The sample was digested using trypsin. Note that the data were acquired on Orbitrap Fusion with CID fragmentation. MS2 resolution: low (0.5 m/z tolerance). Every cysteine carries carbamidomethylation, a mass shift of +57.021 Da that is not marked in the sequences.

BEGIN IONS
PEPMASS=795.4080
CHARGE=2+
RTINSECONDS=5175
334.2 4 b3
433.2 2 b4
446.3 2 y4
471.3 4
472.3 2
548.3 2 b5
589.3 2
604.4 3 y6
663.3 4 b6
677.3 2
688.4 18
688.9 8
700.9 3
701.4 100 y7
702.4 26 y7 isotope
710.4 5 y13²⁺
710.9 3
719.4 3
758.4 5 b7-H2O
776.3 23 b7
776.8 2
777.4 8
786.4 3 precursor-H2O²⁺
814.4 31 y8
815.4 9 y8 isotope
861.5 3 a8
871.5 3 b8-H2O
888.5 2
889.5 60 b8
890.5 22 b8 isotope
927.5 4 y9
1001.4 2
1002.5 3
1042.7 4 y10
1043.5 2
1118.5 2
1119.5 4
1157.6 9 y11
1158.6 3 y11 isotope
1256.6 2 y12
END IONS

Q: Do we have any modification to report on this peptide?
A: No.

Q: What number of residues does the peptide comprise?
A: Length: 15 residues.

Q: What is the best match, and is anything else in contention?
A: AVYVDDILPGTEAAR (almost certain)

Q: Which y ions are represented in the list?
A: y4, y6, y7, y8, y9, y10, y11, y12 and y13.

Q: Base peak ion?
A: The ion y7 accounts for m/z 701.4: the last 7 residues (PGTEAAR), charge 1+.

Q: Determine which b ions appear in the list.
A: b3, b4, b5, b6, b7 and b8.

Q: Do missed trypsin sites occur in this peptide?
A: Count: 0.